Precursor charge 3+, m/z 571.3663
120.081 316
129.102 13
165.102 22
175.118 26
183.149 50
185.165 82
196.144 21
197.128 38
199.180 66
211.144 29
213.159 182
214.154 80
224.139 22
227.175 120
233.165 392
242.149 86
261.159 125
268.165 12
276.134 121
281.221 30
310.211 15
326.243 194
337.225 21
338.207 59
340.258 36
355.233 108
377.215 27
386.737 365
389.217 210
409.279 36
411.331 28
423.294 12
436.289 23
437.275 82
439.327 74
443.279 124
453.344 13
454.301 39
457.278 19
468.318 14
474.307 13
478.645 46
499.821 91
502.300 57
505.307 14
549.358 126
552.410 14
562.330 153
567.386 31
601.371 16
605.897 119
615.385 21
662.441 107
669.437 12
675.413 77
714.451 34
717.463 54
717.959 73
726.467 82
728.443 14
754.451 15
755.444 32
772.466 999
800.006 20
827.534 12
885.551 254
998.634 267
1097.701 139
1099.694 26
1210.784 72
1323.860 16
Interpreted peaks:
120.081: immonium F
175.118: y1
183.149: internal-LP-CO
185.165: internal-LV-CO
199.180: internal-LL-CO
211.144: internal-LP
213.159: internal-LV
214.154: internal-QL-CO
227.175: internal-LL
233.165: a2
242.149: internal-QL
261.159: b2
268.165: internal-PLG
276.134: internal-FQ
326.243: internal-LLV
338.207: y6^2
355.233: internal-QLL
377.215: y3
386.737: y7^2
389.217: b3
423.294: internal-VLLP
439.327: internal-LLVL
443.279: y8^2
454.301: internal-QLLV
474.307: a4
499.821: y9^2
502.300: b4
505.307: y4
549.358: y10^2
562.330: y5
605.897: y11^2
615.385: b5
662.441: y12^2
675.413: y6
714.451: b6
717.463: y13-H2O^2
717.959: y13-NH3^2
726.467: y13^2
754.451: y7-H2O
755.444: y7-NH3
772.466: y7
800.006: y14^2
827.534: b7
885.551: y8
998.634: y9
1097.701: y10
1210.784: y11
1323.860: y12
Call: LFQLLVLLPLGKTTR
Assignment confidence: confident
Elemental formula: C82H142N20O19
Theoretical neutral mass: 1711.0760 Da
Precursor error: +0.6 ppm
Intensity explained: 91%
Cleavages seen: 13 of 14
Protein match: Cerberus (CER1, O95813)
Location: 5-19
Precursor neutral mass: 1711.077 Da

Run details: Organism: Homo sapiens. Fragmentation by HCD.